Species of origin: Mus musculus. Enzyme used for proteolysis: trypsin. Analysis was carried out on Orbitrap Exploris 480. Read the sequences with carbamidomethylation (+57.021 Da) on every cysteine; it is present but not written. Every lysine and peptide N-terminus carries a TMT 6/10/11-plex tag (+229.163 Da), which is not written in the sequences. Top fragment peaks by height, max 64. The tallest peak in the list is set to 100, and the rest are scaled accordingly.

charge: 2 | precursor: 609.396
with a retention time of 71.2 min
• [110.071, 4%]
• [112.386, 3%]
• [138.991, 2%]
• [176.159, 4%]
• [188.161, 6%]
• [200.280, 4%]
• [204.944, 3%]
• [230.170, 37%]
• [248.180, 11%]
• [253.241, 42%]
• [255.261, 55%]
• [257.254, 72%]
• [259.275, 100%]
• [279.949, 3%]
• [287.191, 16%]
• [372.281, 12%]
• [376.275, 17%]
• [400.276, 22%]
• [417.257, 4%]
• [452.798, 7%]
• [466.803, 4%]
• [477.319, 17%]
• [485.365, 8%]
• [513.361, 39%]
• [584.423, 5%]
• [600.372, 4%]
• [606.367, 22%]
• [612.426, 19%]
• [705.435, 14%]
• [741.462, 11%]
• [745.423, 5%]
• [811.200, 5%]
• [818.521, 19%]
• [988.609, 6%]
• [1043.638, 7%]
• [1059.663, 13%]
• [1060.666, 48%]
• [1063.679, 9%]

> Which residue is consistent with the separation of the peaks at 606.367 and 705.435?
The peaks are 99.068 apart, matching valine (V) with residue mass 99.068.

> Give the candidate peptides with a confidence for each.
#1 GILVQ[+0.9840]TK: secure, 99%

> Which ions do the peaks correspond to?
y1	376.28
y2	477.32
y3	606.37
y4	705.44
y5	818.52
b1	287.19
b2	400.28
b3	513.36
b4	612.43
b5	741.46
a2	372.28
a3	485.37
cleaved tag	230.17

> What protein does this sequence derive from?
Histone H1.2 (H1-2, P15864), residues 91 to 97.